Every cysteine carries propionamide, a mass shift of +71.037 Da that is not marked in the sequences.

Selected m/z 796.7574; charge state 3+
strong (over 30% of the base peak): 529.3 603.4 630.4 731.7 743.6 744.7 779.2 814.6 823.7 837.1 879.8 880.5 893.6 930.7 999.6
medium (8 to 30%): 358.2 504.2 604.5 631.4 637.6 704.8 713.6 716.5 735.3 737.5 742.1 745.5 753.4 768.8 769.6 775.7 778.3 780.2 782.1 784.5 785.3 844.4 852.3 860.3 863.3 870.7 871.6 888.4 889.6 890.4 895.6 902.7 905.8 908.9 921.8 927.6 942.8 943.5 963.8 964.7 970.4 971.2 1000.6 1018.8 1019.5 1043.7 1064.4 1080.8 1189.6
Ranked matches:
* LPGYADSALMGLSQGIAITPGISR (prob. 0.90)
PTMs: none | Chemical formula: C105H174N28O33S | Explained intensity: 42% | Bonds covered: 9 of 23 | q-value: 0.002 | Order not shown by the fragments: L1-L9, G11-L12, S13-G15, P20-I22, S23-R24
Fragment ions:
358.2  y3-NH3
529.3  y5
630.4  y6
631.4  y6 13C
731.7  b15 2+
743.6  y7
779.2  b16-H2O 2+
814.6  y8
823.7  b17 2+
879.8  b18 2+
888.4  b9
921.8  b19-H2O 2+
927.6  y9
930.7  b19 2+
1019.5  b10
1064.4  b22 2+
1189.6  b12

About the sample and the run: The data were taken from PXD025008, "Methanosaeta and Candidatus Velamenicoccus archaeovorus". Experimental condition: run type: fraction series; organism: Methanosaeta and Candidatus Velamenicoccus archaeovorus (enrichment culture); material: cells; medium: methanogenic medium with limonene as carbon source; extract: 10 000 S pellet (10kS cells); fraction: gel slice 02. enzyme=trypsin. Tandem mass spectra were obtained on LTQ Orbitrap Velos by means of CID fragmentation. Fragment tolerance: 0.5 m/z.